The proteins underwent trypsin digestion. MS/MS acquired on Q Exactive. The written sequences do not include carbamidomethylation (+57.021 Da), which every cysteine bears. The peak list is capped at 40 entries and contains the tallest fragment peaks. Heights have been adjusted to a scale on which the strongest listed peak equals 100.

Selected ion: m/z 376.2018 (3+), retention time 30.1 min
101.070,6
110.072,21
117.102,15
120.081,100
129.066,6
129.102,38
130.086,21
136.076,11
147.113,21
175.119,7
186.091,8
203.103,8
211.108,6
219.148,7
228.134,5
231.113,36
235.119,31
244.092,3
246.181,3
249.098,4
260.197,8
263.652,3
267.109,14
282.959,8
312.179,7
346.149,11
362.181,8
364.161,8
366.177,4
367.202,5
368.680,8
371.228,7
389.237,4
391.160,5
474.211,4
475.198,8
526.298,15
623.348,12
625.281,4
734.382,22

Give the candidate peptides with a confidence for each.
EFVQPHELK
Estimated probability: 99%

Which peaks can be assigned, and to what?
101.070 = imm. Q | 110.072 = imm. H | 120.081 = imm. F | 129.102 = y1-H2O | 130.086 = y1-NH3 | 147.113 = y1 | 228.134 = int. VQ | 235.119 = int. PH | 249.098 = int. HE-H2O | 260.197 = y2 | 263.652 = y4++ | 267.109 = int. HE | 312.179 = y5++ | 346.149 = int. PHE-H2O | 364.161 = int. PHE | 367.202 = y6-H2O++ | 371.228 = y3-H2O | 389.237 = y3 | 526.298 = y4 | 623.348 = y5 | 734.382 = y6-NH3

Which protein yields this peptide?
Alpha-2-macroglobulin family protein (FUT82_11805, A0AAE6IUK4, Treponema phagedenis), residues 1719 to 1727 (not unique: other genes encoding it, 1).

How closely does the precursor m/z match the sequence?
Calculation gives m/z 376.2012, hence an error of +1.5 ppm.